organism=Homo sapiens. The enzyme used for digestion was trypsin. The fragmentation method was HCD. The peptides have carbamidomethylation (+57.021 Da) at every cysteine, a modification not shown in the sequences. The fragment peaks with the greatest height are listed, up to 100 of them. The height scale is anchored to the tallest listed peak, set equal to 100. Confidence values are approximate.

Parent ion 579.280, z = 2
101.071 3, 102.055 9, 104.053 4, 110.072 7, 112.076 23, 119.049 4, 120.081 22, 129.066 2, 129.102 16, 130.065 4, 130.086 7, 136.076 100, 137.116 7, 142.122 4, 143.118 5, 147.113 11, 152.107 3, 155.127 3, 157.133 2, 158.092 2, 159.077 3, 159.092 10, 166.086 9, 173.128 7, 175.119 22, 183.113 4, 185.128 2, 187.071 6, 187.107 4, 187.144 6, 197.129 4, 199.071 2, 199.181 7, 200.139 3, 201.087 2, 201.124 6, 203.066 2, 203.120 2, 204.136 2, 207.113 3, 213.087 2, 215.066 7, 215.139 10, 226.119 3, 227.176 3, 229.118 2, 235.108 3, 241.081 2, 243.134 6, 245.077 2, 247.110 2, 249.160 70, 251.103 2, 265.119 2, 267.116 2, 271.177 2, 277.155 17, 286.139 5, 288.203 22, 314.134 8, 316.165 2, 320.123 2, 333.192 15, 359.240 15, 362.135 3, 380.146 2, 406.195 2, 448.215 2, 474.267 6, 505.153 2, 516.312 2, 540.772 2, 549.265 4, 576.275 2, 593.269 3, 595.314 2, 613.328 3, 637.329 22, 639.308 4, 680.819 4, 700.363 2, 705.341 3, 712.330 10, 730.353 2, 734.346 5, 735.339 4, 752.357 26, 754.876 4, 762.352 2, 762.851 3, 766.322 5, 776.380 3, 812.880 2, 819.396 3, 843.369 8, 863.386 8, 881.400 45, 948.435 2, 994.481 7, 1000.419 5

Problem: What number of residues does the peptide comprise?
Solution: The peptide has 9 residues.

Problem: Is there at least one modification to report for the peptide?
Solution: Yes, record deamidation on N4.

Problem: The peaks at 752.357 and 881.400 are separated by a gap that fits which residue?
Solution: Taking the difference yields 129.043, in agreement with glutamate (E), residue mass 129.043.

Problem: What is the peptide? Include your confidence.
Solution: YLEN[Deamidated]YDAIR
Certainty: confident, 99%

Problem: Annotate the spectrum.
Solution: 102.055: imm. E, 136.076: imm. Y, 157.133: internal-AI-CO, 158.092: y_1-NH3, 159.077: internal-DA-CO, 175.119: y_1, 185.128: internal-AI, 187.071: internal-DA, 215.139: internal-LE-CO, 243.134: internal-LE, 245.077: internal-EN[Deamidated], 249.160: a_2, 271.177: y_2-NH3, 277.155: b_2, 288.203: y_2, 359.240: y_3, 406.195: b_3, 474.267: y_4, 637.329: y_5, 734.346: y_6-H2O, 752.357: y_6, 863.386: y_7-H2O, 881.400: y_7, 994.481: y_8